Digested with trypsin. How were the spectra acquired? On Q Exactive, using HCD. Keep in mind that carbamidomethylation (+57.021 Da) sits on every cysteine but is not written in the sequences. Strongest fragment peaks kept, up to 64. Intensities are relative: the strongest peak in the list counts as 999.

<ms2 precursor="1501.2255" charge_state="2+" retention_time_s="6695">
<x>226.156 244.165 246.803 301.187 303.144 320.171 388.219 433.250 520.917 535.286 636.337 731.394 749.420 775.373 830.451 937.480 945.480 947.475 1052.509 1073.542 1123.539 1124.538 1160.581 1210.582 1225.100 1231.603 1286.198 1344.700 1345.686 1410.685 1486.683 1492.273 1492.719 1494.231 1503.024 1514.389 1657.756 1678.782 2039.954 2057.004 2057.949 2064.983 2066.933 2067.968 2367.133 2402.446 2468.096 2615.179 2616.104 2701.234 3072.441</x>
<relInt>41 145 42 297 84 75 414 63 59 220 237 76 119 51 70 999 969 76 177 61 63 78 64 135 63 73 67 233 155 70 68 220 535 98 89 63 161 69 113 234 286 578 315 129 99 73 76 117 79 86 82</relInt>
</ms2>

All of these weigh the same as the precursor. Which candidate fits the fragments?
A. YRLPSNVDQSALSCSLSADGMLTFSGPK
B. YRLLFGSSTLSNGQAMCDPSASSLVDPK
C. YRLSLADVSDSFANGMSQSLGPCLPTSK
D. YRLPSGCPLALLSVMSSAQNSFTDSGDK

Option: A; peptide: YRLPSNVDQSALSCSLSADGMLTFSGPK. In terms of matched b and y ions, the counts are 25 for A, 3 for B, 2 for C and 3 for D.

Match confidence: confident, 99%
Peak annotations: y(2)-H2O (226.156) | y(2) (244.165) | y(3) (301.187) | b(2)-NH3 (303.144) | b(2) (320.171) | y(4) (388.219) | b(3) (433.250) | y(5) (535.286) | y(6) (636.337) | b(6) (731.394) | y(7) (749.420) | b(7) (830.451) | y(9) (937.480) | b(8) (945.480) | y(10) (1052.509) | b(9) (1073.542) | y(11) (1123.539) | y(11) isotope (1124.538) | b(10) (1160.581) | y(12) (1210.582) | b(23)-H2O^2 (1225.100) | b(11) (1231.603) | b(12) (1344.700) | y(14) (1410.685) | parent-NH3^2 (1492.719) | y(16) (1657.756) | b(15) (1678.782) | y(20)-NH3 (2039.954) | y(20) (2057.004) | b(19) (2064.983) | y(23)-H2O (2367.133) | b(25) (2701.234)